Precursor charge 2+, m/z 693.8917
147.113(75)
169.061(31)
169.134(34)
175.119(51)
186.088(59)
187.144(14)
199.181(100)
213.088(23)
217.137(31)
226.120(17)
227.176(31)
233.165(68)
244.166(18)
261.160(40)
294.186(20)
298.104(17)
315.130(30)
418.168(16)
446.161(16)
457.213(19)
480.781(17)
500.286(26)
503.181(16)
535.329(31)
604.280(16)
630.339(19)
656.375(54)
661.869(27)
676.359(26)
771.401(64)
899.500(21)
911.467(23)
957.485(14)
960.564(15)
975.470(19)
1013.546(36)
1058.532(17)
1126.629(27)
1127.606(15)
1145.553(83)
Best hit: FIINKDGVPVER 0.99
PTMs: none | Calculated monoisotopic mass: 1385.7667 Da | Matched intensity: 30% | Bond coverage: 7 of 11 | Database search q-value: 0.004 | Protein's organism: Bombyx mori | Residues the ladder does not order: F1-I2, G7-V8, P9-E11
Peak assignments: 175.119: y1, 233.165: a2, 261.160: b2, 500.286: y4, 656.375: y6, 771.401: y7, 899.500: y8, 1013.546: y9, 1126.629: y10
Further peaks fit a co-eluting peptide: GQEVSGNIFYM[+15.9949]K/2 at m/z 694.83, with 147.113: y1, 186.088: b2, 315.130: b3, 457.213: y3, 604.280: y4, 975.470: y8

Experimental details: Source organism: Bombyx mori. Sample details: material: whole animal; time: pupa, day 3 post-pupation; stage: pupa. Protein digestion was performed with trypsin. Acquired on Orbitrap Exploris 480 with HCD.